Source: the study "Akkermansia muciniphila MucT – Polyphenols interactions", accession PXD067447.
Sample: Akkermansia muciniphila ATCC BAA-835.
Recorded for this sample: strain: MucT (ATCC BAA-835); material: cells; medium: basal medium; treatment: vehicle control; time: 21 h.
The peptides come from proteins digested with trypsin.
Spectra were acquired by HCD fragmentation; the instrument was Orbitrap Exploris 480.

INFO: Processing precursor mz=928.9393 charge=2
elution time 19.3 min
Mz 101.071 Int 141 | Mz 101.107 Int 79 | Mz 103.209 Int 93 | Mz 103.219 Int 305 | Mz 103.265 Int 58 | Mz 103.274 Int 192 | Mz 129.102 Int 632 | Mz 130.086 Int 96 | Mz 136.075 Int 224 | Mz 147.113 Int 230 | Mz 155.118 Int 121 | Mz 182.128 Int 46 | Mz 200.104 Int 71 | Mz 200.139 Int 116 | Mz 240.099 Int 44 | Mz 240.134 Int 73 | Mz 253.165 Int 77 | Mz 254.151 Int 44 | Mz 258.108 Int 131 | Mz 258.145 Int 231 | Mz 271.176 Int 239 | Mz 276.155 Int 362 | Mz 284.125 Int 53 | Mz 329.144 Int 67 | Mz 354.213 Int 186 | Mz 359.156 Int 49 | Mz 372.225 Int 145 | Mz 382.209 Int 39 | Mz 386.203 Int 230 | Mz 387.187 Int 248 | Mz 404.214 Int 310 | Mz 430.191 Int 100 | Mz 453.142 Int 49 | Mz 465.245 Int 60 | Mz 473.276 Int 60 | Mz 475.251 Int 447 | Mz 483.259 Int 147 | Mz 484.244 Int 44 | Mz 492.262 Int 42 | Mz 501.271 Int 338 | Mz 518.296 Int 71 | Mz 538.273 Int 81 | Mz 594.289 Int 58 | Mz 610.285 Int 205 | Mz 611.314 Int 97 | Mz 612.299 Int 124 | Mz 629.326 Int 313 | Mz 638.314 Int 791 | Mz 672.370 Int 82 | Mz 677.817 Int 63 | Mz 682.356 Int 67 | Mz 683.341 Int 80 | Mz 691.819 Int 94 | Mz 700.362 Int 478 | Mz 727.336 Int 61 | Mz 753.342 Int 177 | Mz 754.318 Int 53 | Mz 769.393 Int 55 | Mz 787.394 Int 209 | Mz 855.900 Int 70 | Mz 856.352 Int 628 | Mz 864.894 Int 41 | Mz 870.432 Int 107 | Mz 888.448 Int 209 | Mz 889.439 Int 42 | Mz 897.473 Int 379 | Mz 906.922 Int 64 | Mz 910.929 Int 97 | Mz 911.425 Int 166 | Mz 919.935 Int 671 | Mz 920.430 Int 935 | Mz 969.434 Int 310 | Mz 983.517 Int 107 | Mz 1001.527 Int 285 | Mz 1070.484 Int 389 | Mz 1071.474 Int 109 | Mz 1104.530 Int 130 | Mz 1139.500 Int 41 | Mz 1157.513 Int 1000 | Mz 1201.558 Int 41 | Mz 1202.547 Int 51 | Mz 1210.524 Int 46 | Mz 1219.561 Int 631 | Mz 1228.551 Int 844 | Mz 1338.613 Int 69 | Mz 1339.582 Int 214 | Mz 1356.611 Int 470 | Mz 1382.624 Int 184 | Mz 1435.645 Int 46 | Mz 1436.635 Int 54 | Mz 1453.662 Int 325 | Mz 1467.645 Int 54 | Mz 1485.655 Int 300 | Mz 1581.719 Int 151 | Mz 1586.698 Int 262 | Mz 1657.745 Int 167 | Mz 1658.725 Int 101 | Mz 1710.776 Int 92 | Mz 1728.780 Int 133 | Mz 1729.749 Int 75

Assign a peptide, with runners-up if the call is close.
KAATEQASTICDYAQEK
ID confidence: 0.99

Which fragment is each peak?
101.07 is immonium Q, 101.11 is a1, 129.10 is y1-H2O, 130.09 is y1-NH3, 136.08 is immonium Y, 147.11 is y1, 182.13 is b2-H2O, 200.10 is int(QA), 200.14 is b2, 240.10 is int(EQ-H2O), 253.17 is b3-H2O, 254.15 is b3-NH3, 258.11 is int(EQ), 258.15 is y2-H2O, 271.18 is b3, 276.16 is y2, 329.14 is int(EQA), 354.21 is b4-H2O, 359.16 is int(TEQ), 372.23 is b4, 386.20 is y3-H2O, 387.19 is y3-NH3, 404.21 is y3, 430.19 is int(ATEQ), 453.14 is int(CDYA), 475.25 is y4, 483.26 is b5-H2O, 484.24 is b5-NH3, 492.26 is b10-H2O++, 501.27 is b5, 610.29 is b12++, 611.31 is b6-H2O, 612.30 is b6-NH3, 629.33 is b6, 638.31 is y5, 672.37 is a7, 682.36 is b7-H2O, 683.34 is b7-NH3, 691.82 is b13++, 700.36 is b7, 727.34 is b14++, 753.34 is y6, 787.39 is b8, 856.35 is y7, 864.89 is y16++, 870.43 is b9-H2O, 888.45 is b9, 919.94 is p-H2O++, 920.43 is p-NH3++, 969.43 is y8, 983.52 is b10-H2O, 1001.53 is b10, 1070.48 is y9, 1104.53 is b11, 1139.50 is y10-H2O, 1157.51 is y10, 1201.56 is b12-H2O, 1219.56 is b12, 1228.55 is y11, 1339.58 is y12-NH3, 1356.61 is y12, 1382.62 is b13, 1435.65 is b14-H2O, 1436.64 is b14-NH3, 1453.66 is b14, 1467.65 is y13-H2O, 1485.66 is y13, 1581.72 is b15, 1586.70 is y14, 1657.75 is y15, 1710.78 is b16, 1728.78 is y16

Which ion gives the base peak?
m/z 1157.513 is due to y10, that is, the last 10 residues (STICDYAQEK), charge 1+.

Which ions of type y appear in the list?
y1, y2, y3, y4, y5, y6, y7, y8, y9, y10, y11, y12, y13, y14, y15 and y16.

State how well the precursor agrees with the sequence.
We calculate m/z 928.9384, so the error is +1.0 ppm.

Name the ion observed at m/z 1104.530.
Identity of m/z 1104.530: b11 - the first 11 residues (KAATEQASTIC), charge 1+.